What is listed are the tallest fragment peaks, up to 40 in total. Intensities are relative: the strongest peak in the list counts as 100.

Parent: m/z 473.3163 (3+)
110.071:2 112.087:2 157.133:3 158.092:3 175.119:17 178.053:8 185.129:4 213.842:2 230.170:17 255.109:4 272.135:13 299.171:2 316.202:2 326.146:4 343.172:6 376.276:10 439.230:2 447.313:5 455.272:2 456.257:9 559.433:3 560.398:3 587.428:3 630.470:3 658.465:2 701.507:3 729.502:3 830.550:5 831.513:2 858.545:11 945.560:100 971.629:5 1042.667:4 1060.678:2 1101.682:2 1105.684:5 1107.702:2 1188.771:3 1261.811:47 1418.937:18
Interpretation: [TMT6plex]-K[TMT6plex]AAELAK[TMT6plex], 0.98
Modified residues: a TMT 6/10/11-plex tag on the N-terminus, a TMT 6/10/11-plex tag on K1 and a TMT 6/10/11-plex tag on K7 | Theoretical neutral mass: 1416.9273 Da | Mass error: -0.2 ppm | Matched intensity: 23% | Backbone bonds with an ion: 6 of 6 | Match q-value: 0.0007 | Species: Homo sapiens | Measured neutral mass: 1416.927 Da | Residues whose order the peaks leave open: none
Fragment ions: 376.276 [y1]; 447.313 [y2]; 560.398 [y3]; 831.513 [y6]; 587.428 [b1]; 658.465 [b2]; 729.502 [b3]; 858.545 [b4]; 971.629 [b5]; 1042.667 [b6]; 559.433 [a1]; 630.470 [a2]; 701.507 [a3]; 830.550 [a4]; 230.170 [cleaved tag]

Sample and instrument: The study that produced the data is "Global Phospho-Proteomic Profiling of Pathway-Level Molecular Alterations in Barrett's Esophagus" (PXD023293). The biological source of the sample is Homo sapiens. The sample: material: esophageal biopsy; multiplexed: Barrett's esophagus, paired adjacent normal and non-Barrett's control biopsies. The peptides come from proteins digested with trypsin. The instrument was Q Exactive HF-X. Processing: isotope clusters collapsed and converted to charge 1; other peaks left as measured.